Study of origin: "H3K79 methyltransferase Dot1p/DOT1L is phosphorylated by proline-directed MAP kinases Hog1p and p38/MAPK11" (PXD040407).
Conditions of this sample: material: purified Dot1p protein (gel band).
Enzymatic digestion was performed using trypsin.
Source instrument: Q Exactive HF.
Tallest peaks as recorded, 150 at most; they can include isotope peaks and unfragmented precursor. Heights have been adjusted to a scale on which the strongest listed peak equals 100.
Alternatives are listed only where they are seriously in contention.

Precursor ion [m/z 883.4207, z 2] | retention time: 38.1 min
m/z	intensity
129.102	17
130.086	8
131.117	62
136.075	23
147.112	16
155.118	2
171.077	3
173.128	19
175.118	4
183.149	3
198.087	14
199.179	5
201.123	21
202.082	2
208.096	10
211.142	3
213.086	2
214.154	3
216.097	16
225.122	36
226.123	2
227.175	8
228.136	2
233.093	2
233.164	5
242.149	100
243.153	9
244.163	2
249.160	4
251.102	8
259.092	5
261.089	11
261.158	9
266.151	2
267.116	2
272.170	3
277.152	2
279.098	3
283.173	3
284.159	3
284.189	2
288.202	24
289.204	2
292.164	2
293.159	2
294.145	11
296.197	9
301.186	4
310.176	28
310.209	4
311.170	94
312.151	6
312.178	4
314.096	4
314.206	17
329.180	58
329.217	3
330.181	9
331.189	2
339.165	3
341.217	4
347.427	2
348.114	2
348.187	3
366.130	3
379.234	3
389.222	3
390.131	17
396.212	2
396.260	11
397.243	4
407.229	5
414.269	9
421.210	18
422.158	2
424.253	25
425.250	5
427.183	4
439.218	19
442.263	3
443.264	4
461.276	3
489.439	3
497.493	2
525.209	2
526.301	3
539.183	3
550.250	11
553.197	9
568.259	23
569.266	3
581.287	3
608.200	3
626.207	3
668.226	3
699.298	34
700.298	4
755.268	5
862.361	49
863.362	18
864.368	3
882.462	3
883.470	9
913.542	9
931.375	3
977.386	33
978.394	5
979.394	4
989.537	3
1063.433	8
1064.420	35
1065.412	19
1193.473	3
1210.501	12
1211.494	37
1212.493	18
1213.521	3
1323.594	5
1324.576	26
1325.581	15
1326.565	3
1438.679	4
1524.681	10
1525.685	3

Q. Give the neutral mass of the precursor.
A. Take the m/z, subtract 1.00728, multiply what remains by 2, and you get 1764.827 Da.

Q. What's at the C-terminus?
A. Residue: lysine (K).

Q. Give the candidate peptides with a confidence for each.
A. LQSILFSN[Deamidated]YMEEYK (confidence 99%)

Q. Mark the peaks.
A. 147.112 (y1), 310.176 (y2), 439.218 (y3), 568.259 (y4), 699.298 (y5), 862.361 (y6), 977.386 (y7), 1064.420 (y8), 1211.494 (y9), 1324.576 (y10), 1524.681 (y12), 242.149 (b2), 329.180 (b3), 442.263 (b4), 129.102 (y1-H2O), 130.086 (y1-NH3), 292.164 (y2-H2O), 421.210 (y3-H2O), 550.250 (y4-H2O), 1193.473 (y9-H2O), 225.122 (b2-NH3), 311.170 (b3-H2O), 312.151 (b3-NH3), 424.253 (b4-H2O), 214.154 (a2), 301.186 (a3), 414.269 (a4), 173.128 (SI-CO internal), 198.087 (QS-H2O internal), 199.179 (IL-CO internal), 201.123 (SI internal), 216.097 (QS internal), 227.175 (IL internal), 233.093 (ME-CO internal), 233.164 (LF-CO internal), 251.102 (N[Deamidated]Y-CO internal), 259.092 (EE internal), 261.089 (ME internal), 261.158 (LF internal), 279.098 (N[Deamidated]Y internal), 296.197 (SIL-H2O internal), 314.206 (SIL internal), 366.130 (SN[Deamidated]Y internal), 390.131 (MEE internal), 461.276 (SILF internal), 539.183 (N[Deamidated]YME internal), 553.197 (YMEE internal), 136.075 (immonium Y), 226.123 (b2-NH3 13C), 243.153 (b2 13C), 330.181 (b3 13C), 569.266 (y4 13C), 700.298 (y5 13C), 863.362 (y6 13C), 864.368 (y6 13C2), 978.394 (y7 13C), 979.394 (y7 13C2), 1212.493 (y9 13C), 1325.581 (y10 13C), 1525.685 (y12 13C)